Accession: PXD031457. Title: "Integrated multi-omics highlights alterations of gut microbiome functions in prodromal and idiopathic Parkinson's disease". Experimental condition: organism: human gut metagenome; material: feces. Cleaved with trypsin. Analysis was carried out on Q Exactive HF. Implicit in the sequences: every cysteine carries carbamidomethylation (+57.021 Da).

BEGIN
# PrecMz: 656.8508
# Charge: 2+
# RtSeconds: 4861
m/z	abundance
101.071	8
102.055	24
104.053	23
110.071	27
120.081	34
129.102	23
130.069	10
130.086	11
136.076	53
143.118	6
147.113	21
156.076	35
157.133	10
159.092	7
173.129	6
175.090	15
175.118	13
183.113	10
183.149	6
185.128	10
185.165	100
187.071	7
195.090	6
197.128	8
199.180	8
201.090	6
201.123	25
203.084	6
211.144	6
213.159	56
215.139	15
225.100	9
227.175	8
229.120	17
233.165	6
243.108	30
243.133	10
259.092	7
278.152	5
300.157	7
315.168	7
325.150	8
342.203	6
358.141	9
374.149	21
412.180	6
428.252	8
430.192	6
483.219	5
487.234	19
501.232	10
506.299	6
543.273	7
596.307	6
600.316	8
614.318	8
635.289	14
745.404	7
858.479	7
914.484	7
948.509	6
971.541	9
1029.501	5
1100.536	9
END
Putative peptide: VLADGGSLIIMSH - confident
Chemical formula: C57H97N15O18S
Intensity explained: 40%
Bond coverage: 7 of 12
Neutral mass: 1311.687 Da
Termini: one end was not made by the enzyme
Order not fixed by the main ion series: V1-L2, D4-L8
Peaks accounted for: 104.053 -> immonium M; 110.071 -> immonium H; 156.076 -> y1; 185.165 -> a2; 213.159 -> b2; 225.100 -> y2-18; 243.108 -> y2; 300.157 -> internal-LAD; 315.168 -> internal-GGSL; 374.149 -> y3; 487.234 -> y4; 600.316 -> y5; 1029.501 -> y10; 1100.536 -> y11